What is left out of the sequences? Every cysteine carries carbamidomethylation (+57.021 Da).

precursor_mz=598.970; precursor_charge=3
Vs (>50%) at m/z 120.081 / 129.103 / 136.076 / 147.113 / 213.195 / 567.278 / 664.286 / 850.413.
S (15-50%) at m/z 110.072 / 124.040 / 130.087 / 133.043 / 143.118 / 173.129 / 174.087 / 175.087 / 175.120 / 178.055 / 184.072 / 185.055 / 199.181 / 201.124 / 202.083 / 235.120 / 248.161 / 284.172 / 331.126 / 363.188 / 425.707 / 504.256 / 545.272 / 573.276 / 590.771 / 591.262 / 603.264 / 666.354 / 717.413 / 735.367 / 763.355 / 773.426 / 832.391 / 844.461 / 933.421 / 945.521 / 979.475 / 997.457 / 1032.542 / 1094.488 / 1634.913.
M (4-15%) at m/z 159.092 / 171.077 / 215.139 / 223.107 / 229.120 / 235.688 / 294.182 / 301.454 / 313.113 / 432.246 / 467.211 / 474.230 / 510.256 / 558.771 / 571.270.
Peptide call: RYPSCVSTATQLFHK, very strong, 99%
Backbone bonds with an ion: 8 of 14
Organism: Danio rerio
Observed mass: 1793.888 Da
Order not fixed by the main ion series: R1-S4, T10-F13
Matched peaks: 110.07 immonium H, 120.08 immonium F, 129.10 y1-H2O, 130.09 y1-NH3, 133.04 immonium C(cam), 136.08 immonium Y, 147.11 y1, 284.17 y2, 467.21 b8-H2O++, 504.26 b4, 664.29 b5, 763.36 b6, 773.43 y6, 844.46 y7, 933.42 b8-H2O, 945.52 y8, 1032.54 y9

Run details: Taxon: Danio rerio. Conditions of this sample: material: gastrointestinal tract. The digest was prepared with trypsin. Tandem mass spectra were obtained on Q Exactive HF by means of HCD fragmentation.